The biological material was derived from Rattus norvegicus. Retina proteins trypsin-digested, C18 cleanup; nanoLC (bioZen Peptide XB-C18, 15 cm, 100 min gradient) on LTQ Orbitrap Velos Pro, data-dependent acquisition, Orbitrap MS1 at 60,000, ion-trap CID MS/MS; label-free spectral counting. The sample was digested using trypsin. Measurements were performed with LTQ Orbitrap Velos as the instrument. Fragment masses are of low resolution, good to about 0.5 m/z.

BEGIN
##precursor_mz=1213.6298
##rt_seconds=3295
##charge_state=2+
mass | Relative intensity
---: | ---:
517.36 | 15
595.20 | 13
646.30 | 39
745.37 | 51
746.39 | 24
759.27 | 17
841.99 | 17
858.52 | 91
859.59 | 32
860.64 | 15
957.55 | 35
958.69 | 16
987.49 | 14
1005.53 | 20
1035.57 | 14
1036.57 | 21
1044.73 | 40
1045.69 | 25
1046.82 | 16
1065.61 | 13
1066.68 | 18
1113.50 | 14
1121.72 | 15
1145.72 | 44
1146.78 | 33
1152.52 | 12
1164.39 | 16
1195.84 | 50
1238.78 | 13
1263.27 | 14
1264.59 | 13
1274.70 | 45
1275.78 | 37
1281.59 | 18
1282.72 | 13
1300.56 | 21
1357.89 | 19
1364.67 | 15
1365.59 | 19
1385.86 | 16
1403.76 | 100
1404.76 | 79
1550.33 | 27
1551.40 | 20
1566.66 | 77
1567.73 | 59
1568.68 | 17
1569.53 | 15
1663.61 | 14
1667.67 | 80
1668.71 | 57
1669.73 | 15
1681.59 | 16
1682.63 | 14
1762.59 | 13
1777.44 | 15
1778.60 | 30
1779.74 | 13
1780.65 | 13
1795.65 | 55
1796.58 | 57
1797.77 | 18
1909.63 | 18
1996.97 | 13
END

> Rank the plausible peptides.
ISTESIQTYEETSVIVETVIGK
Estimated probability: 99%

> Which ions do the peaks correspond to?
1403.76: y13, 858.52: y8, 1667.67: y15, 1404.76: y13+i, 1566.66: y14, 1567.73: y14+i, 1668.71: y15+i, 745.37: y7, 1274.70: y12, 1145.72: y11, 1044.73: y10, 646.30: y6, 1275.78: y12+i, 957.55: y9, 1146.78: y11+i, 859.59: y8+i, 1045.69: y10+i, 746.39: y7+i, 1005.53: b9-H2O, 1365.59: b12-NH3, 1281.59: b11, 759.27: b7, 958.69: y9+i, 517.36: y5, 1364.67: b12-H2O, 1113.50: y20^2, 1282.72: b11+i, 1264.59: b11-NH3, 1152.52: b10

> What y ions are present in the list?
y5, y6, y7, y8, y9, y10, y11, y12, y13, y14, y15 and y20.

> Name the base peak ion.
m/z 1403.76 represents y13, namely the last 13 residues (EETSVIVETVIGK), charge 1+.

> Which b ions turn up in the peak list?
b7, b10 and b11.